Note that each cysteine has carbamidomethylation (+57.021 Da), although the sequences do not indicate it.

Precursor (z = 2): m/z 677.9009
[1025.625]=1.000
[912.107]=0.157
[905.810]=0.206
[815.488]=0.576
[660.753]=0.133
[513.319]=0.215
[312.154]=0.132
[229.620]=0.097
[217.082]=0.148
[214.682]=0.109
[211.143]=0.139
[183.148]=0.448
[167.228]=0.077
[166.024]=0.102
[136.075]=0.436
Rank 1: ESIPLSVILQQK
Reliability: strong, 90%
Modifications: none; Calculated monoisotopic mass: 1353.7868 Da; Bonds covered: 3 of 11; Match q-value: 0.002; Neutral mass: 1353.787 Da; Stretches of unproven order: E1-S2, P4-L5, S6-K12
Assigned peaks: y7+ = 815.488, y9+ = 1025.625, y9++ = 513.319, b2+ = 217.082, b3-H2O+ = 312.154, IP-CO internal = 183.148, IP internal = 211.143

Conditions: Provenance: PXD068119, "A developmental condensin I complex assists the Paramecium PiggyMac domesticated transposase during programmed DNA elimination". The specimen is from Paramecium tetraurelia. enzyme=trypsin. Measurements were performed with timsTOF Pro 2 as the instrument.